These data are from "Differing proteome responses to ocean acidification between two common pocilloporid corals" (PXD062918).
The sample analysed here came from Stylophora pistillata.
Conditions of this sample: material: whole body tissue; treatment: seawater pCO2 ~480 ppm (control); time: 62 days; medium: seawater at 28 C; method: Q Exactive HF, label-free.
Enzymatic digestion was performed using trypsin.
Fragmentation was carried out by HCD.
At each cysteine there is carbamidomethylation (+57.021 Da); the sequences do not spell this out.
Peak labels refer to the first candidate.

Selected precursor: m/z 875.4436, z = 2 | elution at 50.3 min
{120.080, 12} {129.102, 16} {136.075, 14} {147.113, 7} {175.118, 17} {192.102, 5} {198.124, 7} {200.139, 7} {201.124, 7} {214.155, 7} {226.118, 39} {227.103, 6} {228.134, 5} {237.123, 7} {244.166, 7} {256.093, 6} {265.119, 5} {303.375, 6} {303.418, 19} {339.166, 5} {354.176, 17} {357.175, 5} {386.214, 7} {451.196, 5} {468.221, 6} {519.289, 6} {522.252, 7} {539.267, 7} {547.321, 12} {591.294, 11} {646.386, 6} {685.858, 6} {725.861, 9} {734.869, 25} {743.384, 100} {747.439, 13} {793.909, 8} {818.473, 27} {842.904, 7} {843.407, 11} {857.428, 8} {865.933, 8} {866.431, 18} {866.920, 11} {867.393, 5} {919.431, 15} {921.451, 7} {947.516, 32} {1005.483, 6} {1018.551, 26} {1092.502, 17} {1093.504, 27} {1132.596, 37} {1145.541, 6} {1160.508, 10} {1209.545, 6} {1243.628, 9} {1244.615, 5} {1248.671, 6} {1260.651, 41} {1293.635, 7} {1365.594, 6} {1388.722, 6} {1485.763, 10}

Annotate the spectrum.
| m/z | ion |
|---|---|
| 136.075 | immonium Y |
| 175.118 | y1 |
| 237.123 | a2 |
| 265.119 | b2 |
| 547.321 | y5 |
| 646.386 | y6 |
| 685.858 | y13-H2O++ |
| 734.869 | y14-NH3++ |
| 743.384 | y14++ |
| 747.439 | y7 |
| 793.909 | y15++ |
| 818.473 | y8 |
| 866.431 | precursor-H2O++ |
| 866.920 | precursor-NH3++ |
| 1388.722 | y13 |
| 1485.763 | y14 |

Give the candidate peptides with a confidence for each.
YTPEQNAQATVTALSR
Probability: 95%